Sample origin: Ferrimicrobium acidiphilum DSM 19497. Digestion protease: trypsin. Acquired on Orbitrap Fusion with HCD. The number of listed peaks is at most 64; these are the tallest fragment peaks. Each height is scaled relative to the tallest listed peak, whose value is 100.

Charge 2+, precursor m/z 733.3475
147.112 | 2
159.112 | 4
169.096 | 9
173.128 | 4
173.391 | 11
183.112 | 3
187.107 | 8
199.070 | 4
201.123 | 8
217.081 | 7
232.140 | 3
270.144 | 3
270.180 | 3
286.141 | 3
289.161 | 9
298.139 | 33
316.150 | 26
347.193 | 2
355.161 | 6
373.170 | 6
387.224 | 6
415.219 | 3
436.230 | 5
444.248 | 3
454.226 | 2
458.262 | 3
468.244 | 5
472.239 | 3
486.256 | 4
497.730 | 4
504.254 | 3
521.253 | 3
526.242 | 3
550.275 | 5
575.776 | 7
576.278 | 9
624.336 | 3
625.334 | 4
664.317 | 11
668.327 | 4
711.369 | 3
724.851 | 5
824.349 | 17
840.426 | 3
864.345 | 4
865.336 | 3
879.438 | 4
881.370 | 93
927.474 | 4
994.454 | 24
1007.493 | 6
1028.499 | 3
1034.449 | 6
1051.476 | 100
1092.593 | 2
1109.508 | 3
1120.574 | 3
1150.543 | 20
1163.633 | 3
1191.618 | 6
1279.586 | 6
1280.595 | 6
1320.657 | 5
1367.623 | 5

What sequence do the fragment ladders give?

Precursor (2+) at m/z 733.3475: neutral mass 1464.680 Da.

For the y series, read from the C-terminus and start from water plus a proton (19.018):
y2 232.140: +213.122 = possibly G + R, or N + V (order not shown)
y3 289.161: +57.021 = G
y4 436.230: +147.069 = F
y5 550.275: +114.045 = N
y6 664.317: +114.042 = N
y7 824.349: +160.032 = C(+57.02)
y8 881.370: +57.021 = G
y9 994.454: +113.084 = L/I
y10 1051.476: +57.022 = G
y11 1150.543: +99.067 = V
y12 1279.586: +129.043 = E
Subtracting the last y ion from MH+: 186.10 = possibly S + V (order not shown)

Here is the b series, read from the N-terminus and starting from a proton (1.007):
b2 187.107: +186.100 = possibly S + V (order not shown)
b3 316.150: +129.043 = E
b4 415.219: +99.069 = V
b5 472.239: +57.020 = G

Putting the steps together: [186.100]EVGLGC(+57.02)NNFG[213.122]. This is not a full sequence. Leu and Ile weigh the same, so both are written L.

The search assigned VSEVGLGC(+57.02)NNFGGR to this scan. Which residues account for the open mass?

186.100 Da is VS, whose residues add up to 186.100.
213.122 Da is GR, whose residues add up to 213.123.
Whole peptide: calculated 1464.678 Da, measured 1464.680.

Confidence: 99%
Identified fragments: 159.11 [a2] | 169.10 [b2-18] | 187.11 [b2] | 199.07 [internal SE-18] | 217.08 [internal SE] | 232.14 [y2] | 270.18 [internal VGL] | 286.14 [internal EVG] | 289.16 [y3] | 298.14 [b3-18] | 316.15 [b3] | 373.17 [internal SEVG] | 387.22 [a4] | 415.22 [b4] | 436.23 [y4] | 444.25 [a5] | 454.23 [b5-18] | 472.24 [b5] | 497.73 [y9^2] | 526.24 [y10^2] | 550.28 [y5] | 575.78 [y11^2] | 576.28 [y11^2 isotope] | 624.34 [b7-18] | 664.32 [y6] | 824.35 [y7] | 864.35 [y8-17] | 881.37 [y8] | 994.45 [y9] | 1034.45 [y10-17] | 1051.48 [y10] | 1150.54 [y11] | 1279.59 [y12] | 1280.60 [y12 isotope]
Probable second peptide in the scan: YRGYPIEQLAEK (2+, m/z 733.89): 147.11 [y1] | 347.19 [y3] | 879.44 [b7] | 1007.49 [b8] | 1120.57 [b9] | 1191.62 [b10] | 1320.66 [b11]